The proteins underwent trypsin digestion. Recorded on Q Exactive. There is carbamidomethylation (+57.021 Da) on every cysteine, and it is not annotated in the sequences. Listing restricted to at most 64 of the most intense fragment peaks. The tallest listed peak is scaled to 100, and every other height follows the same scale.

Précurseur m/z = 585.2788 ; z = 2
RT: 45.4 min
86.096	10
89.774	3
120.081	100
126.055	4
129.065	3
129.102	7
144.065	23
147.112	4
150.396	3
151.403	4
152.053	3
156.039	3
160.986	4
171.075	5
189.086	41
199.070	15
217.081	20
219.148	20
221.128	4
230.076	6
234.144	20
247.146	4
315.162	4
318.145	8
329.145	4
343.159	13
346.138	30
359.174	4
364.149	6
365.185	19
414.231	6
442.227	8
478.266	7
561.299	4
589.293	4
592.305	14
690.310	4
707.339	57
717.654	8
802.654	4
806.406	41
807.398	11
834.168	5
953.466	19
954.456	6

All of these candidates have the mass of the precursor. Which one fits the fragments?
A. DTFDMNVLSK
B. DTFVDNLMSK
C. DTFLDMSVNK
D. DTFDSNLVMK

B, namely DTFVDNLMSK.

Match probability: 99%
Fragment annotation:
120.081	F immonium
707.339	y6
189.086	a2
806.406	y7
346.138	b3-18
234.144	y2
217.081	b2
953.466	y8
365.185	y3
199.070	b2-18
592.305	y5
343.159	internal DNL
86.096	L/I immonium
442.227	internal VDNL
478.266	y4
129.102	y1-18
364.149	b3
230.076	internal DN
147.112	y1
359.174	internal NLM
329.145	internal VDN
690.310	y6-17